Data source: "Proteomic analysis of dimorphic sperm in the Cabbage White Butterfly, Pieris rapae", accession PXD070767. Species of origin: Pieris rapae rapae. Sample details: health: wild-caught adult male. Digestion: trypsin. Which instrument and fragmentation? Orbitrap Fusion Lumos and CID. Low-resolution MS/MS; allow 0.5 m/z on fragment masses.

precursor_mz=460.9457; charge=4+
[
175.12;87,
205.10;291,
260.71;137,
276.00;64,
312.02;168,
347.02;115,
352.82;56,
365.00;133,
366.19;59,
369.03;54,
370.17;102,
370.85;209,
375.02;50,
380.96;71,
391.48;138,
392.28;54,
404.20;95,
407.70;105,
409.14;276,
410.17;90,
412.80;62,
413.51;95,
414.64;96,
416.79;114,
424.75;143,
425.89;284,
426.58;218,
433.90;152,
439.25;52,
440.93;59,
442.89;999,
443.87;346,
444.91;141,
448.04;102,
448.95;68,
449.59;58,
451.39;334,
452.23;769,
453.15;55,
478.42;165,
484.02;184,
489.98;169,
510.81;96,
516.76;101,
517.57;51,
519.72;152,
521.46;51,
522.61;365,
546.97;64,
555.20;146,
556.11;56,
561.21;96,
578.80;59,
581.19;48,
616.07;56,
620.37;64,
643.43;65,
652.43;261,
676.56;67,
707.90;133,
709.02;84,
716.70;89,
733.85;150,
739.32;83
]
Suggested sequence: C(cam)DVNNEAHSFEEPHR
Certainty: 0.99
Precursor mass error: -3.1 ppm; Explained intensity: 26%; Backbone bonds with an ion: 9 of 14; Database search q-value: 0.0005; Source protein: Peptidase M12A domain-containing protein (PMACD_LOCUS12899, A0A821W6R3); Protein positions: 97-111; Measured neutral mass: 1839.754 Da
Peak annotations: y1 at 175.12, y2 at 312.02, y3 at 409.14, y7++ at 451.39, y8++ at 519.72, y12++ at 733.85, y13+++ at 522.61, y14+++ at 561.21, b2 at 276.00, b3 at 375.02, b11++ at 652.43, b12++ at 716.70, y8+++ or a3 at 347.02, y9++ or y14-H2O+++ at 555.20, y3 isotope at 410.17